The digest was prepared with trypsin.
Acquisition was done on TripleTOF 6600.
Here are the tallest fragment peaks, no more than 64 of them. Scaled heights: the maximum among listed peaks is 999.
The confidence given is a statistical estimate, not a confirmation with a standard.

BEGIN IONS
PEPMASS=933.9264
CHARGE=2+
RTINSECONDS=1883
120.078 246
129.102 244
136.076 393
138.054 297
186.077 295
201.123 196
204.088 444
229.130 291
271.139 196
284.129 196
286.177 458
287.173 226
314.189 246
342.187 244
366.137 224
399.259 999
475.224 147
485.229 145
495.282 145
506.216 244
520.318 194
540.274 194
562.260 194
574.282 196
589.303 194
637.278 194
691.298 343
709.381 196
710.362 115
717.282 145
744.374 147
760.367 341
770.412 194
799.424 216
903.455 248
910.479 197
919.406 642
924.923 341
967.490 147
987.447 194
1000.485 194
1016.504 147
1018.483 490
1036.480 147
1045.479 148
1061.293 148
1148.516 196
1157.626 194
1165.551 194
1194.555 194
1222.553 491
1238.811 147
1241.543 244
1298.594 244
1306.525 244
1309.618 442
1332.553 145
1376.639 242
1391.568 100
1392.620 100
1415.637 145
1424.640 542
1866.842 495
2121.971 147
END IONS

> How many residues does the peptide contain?
It contains 19 residues.

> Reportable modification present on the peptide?
No.

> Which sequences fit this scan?
GGVGATDSGFVDIESGNER
ID confidence: near certain, 99%
Alternatives: -

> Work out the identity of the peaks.
919.406 y8, 1424.640 y13, 1866.842 parent, 1222.553 y11, 1018.483 y9, 1309.618 y12, 691.298 y6, 924.923 parent-H2O^2, 120.078 imm F, 271.139 b4, 574.282 y10-H2O^2, 1148.516 y10-NH3, 562.260 y5, 1000.485 y9-H2O, 1165.551 y10, 1045.479 b12-H2O, 475.224 y4, 1392.620 b15